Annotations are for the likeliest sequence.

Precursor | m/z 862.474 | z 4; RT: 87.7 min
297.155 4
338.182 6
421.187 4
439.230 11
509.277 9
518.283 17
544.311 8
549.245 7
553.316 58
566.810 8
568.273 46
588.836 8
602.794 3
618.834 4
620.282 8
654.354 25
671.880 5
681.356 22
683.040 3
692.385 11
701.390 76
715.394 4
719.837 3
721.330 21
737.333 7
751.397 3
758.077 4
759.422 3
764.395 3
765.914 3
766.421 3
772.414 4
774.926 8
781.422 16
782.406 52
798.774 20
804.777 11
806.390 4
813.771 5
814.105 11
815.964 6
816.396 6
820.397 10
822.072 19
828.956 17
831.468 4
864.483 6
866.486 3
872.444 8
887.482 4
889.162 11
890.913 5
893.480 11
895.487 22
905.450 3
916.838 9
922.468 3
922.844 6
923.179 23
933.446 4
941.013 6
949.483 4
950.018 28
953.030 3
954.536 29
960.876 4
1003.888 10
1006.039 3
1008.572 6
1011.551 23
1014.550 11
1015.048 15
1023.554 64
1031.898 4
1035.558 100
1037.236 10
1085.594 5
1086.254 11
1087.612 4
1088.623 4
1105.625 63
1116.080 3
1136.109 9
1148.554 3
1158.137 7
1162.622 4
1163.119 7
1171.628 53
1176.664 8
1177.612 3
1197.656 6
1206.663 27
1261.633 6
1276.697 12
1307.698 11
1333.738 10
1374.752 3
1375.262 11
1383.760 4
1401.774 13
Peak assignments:
* 338.182 = y2
* 439.230 = y3
* 568.273 = y4
* 681.356 = y5
* 782.406 = y6
* 895.487 = y7
* 1008.572 = y8
* 1105.625 = y9
* 553.316 = y9++
* 1176.664 = y10
* 588.836 = y10++
* 1401.774 = y12
* 701.390 = y12++
* 774.926 = y13++
* 831.468 = y14++
* 1158.137 = y20++
* 1206.663 = y21++
* 922.468 = b9
* 1035.558 = b10
* 518.283 = b10++
* 566.810 = b11++
* 671.880 = b13++
* 715.394 = b14++
* 772.414 = b15++
* 828.956 = b16++
* 893.480 = b17++
* 950.018 = b18++
* 1023.554 = b19++
* 1136.109 = b21++
* 1171.628 = b22++
* 1276.697 = b24++
* 1383.760 = b26++
* 764.395 = y6-H2O
* 1087.612 = y9-H2O
* 544.311 = y9-H2O++
* 692.385 = y12-H2O++
* 765.914 = y13-H2O++
* 887.482 = y15-NH3++
* 1197.656 = y21-H2O++
* 905.450 = b9-NH3
* 509.277 = b10-H2O++
* 941.013 = b18-H2O++
* 1014.550 = b19-H2O++
* 1015.048 = b19-NH3++
* 1162.622 = b22-H2O++
* 1163.119 = b22-NH3++
* 1374.752 = b26-H2O++
* 297.155 = internal PQA
* 766.421 = y13-H2O++ iso1
* 1088.623 = y9-H2O iso1
Best hit: GTTVIHQQGLPPLSNLELFPQAPLLTLETYR
ID confidence: secure, 99%
Modified residues: none
Calculated mass: 3445.8609 Da
Share of listed intensity explained: 67%
Backbone bonds with an ion: 19 of 30
Stretches of unproven order: G1-G9, P12-L13, P20-Q21, Y30-R31

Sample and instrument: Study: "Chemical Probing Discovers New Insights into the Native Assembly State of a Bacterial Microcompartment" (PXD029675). The sample was obtained from Salmonella enterica subsp. enterica serovar Typhimurium str. LT2. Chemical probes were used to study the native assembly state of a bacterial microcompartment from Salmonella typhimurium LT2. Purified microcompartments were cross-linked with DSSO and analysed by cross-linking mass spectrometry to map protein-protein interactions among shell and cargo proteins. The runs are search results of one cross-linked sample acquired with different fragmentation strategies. The sample: strain: LT2; treatment: DSSO cross-linker. Enzymatic digestion was performed using trypsin. Instrument: Orbitrap Fusion Lumos, CID.